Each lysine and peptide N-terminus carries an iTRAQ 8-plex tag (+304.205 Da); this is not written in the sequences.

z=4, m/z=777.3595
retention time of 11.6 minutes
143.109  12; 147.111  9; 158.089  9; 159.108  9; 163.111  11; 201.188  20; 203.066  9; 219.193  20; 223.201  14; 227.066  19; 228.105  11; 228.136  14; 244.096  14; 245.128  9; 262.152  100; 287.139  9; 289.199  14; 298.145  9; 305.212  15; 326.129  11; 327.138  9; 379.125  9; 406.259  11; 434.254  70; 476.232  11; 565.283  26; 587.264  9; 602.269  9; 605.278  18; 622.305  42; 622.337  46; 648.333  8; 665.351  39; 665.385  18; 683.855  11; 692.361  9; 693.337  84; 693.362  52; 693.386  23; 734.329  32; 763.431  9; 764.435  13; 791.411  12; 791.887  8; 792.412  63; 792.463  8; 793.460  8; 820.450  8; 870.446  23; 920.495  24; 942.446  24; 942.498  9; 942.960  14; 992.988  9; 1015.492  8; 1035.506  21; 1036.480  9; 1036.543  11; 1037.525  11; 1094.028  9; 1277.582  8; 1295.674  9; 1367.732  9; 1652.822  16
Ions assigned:
ion	m/z
y2 +SR	262.152
y5 +EVD	605.278
y6 +E	734.329
y8 +EK	1295.674
y8++	648.333
y9++ +A	683.855
y11++ +SQ	791.411
y12 +A	1652.822
y13++ +S	870.446
y16++ +TGS	992.988
y18++ +DS	1094.028
b1 +E	434.254
b4 +MGA	693.362
b5 +V	792.412
b6 +Q	920.495
b7 +D	1035.506
y2-NH3	245.128
a1	406.259
internal-DS	203.066
internal-VQ	228.136
intact tag	305.212
Sequence: EMGAVQDSTGSSASQAEKEEVDSR
Probability: 99%
Modified residues: only the fixed ones | Calculated mass: 3105.4982 Da | Backbone bonds with an ion: 14 of 23 | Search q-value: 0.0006 | Measured neutral mass: 3105.409 Da | Order taken from the database: M2-A4, T9-S11, S14-Q15, E17-K18, E20-D22, S23-R24

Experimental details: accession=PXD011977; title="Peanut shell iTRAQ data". The sample was sourced from Arachis hypogaea. Conditions of this sample: run type: fraction series; material: shell; extract: high-pH reversed-phase peptide fraction; itraq channels: mixed treatment conditions. Proteins were cut into peptides with trypsin. Mass spectrometer used: TripleTOF 5600.